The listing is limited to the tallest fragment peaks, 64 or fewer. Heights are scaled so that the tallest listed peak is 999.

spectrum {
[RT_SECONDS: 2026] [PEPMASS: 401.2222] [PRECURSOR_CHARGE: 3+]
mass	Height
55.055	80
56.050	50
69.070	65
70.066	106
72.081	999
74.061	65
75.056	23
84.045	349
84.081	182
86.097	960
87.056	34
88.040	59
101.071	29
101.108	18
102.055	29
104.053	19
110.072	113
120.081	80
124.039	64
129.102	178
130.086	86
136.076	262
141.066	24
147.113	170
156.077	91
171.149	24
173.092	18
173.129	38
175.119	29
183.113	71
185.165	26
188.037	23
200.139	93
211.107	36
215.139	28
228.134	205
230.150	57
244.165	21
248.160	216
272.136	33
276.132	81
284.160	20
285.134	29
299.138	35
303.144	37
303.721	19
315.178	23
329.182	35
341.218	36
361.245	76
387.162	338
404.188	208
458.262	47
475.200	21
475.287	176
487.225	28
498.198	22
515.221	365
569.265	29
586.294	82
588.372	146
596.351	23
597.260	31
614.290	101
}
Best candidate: RDDQVINLTK (almost certain, 99%)
Mods: none
Calculated monoisotopic mass: 1200.6463 Da
Precursor error: -1.2 ppm
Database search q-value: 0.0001
Organism: Fructobacillus tropaeoli
Neutral mass: 1200.645 Da
Assigned peaks:
72.081: V immonium
74.061: y1++
84.045: Q-NH3 immonium
84.081: K-NH3 immonium
86.097: L/I immonium
87.056: N immonium
88.040: D immonium
101.071: Q immonium
101.108: K immonium
129.102: y1-H2O
130.086: y1-NH3
147.113: y1
200.139: int QV-CO
215.139: int LT
228.134: int QV
230.150: y2-H2O
248.160: y2
272.136: b2
299.138: b5-NH3++
329.182: int NLT
341.218: int QVI
361.245: y3
387.162: b3
458.262: y4-NH3
475.287: y4
487.225: a4
498.198: b4-NH3
515.221: b4
586.294: a5
588.372: y5
597.260: b5-NH3
614.290: b5

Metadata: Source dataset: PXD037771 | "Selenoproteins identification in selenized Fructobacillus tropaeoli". The sample was taken from Fructobacillus tropaeoli. Recorded for this sample: strain: CRL 2034; material: cell-free extract; medium: MRSf; time: 24 h growth; extract: size-exclusion chromatography selenium peak fraction, trypsin digest. Digestion enzyme: trypsin. Run on Q Exactive HF, fragmented with HCD.